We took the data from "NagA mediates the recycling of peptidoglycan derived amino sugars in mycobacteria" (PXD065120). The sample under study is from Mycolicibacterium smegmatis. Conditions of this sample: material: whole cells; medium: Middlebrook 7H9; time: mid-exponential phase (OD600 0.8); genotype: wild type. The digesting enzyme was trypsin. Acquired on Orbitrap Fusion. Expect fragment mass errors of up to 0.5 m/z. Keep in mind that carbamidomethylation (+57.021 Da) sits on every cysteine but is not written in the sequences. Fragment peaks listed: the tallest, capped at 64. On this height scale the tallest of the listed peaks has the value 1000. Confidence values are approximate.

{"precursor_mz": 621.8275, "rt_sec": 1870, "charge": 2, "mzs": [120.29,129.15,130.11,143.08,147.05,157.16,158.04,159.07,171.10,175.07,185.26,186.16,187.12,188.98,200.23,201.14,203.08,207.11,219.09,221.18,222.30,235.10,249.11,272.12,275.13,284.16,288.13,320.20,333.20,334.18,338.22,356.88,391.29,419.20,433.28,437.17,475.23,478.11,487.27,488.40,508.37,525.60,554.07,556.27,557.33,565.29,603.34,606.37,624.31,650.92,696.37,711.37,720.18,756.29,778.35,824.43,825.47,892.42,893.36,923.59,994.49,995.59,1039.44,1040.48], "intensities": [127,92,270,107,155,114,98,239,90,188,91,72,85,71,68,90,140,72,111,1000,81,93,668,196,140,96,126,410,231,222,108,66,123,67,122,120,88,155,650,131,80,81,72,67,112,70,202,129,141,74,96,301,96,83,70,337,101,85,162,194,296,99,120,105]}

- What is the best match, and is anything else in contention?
  TFAVISHPDAGK
Estimated confidence: firm, 99%

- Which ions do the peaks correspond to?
  221.18,a2
249.11,b2
487.27,y5
320.20,b3
824.43,y8
711.37,y7
994.49,y10
130.11,y1-NH3
923.59,y9
147.05,y1
624.31,y6
275.13,y3
488.40,y5 isotope
391.29,a4
1039.44,b10
825.47,y8 isotope
995.59,y10 isotope
129.15,y1-H2O
187.12,y2-NH3
756.29,b7
419.20,b4